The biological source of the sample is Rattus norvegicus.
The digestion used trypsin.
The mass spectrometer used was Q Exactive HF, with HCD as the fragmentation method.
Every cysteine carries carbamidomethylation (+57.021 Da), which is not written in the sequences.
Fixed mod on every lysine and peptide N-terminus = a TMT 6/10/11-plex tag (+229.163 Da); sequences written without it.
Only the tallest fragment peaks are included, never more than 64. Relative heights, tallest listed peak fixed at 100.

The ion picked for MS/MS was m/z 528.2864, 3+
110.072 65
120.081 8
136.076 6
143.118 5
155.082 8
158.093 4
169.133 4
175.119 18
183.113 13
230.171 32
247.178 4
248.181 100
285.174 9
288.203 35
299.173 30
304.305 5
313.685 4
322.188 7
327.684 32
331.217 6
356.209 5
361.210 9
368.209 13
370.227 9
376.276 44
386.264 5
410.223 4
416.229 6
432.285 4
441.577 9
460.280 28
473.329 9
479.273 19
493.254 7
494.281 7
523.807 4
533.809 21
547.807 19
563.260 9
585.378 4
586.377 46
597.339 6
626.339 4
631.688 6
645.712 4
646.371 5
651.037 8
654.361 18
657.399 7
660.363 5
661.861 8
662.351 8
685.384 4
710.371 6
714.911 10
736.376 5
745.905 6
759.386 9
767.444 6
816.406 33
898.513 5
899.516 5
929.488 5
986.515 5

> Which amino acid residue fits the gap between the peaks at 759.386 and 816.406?
Gap: 57.020 | Match: glycine (G) | Residue mass: 57.021

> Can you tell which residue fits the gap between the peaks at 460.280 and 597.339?
The distance between the peaks is 137.059, which fits the residue mass of histidine (H), 137.059.

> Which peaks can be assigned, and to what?
175.119 y(1), 288.203 y(2), 563.260 y(4), 759.386 y(6), 816.406 y(7), 929.488 y(8), 986.515 y(9), 361.210 b(1), 460.280 b(2), 597.339 b(3), 299.173 b(3)²⁺, 654.361 b(4), 327.684 b(4)²⁺, 767.444 b(5), 158.093 y(1)-NH3, 432.285 a(2), 110.072 immonium H, 230.171 cleaved tag

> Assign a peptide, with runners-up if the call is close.
MVHGIGPVCDLR (0.99)

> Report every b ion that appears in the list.
b1, b2, b3, b4 and b5.

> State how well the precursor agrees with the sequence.
theoretical_mz=528.2847; error=+3.2 ppm.

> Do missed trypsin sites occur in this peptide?
Missed cleavages: none.

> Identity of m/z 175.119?
The ion y(1) gives the peak at m/z 175.119; it corresponds to the last residue (R), charge 1+.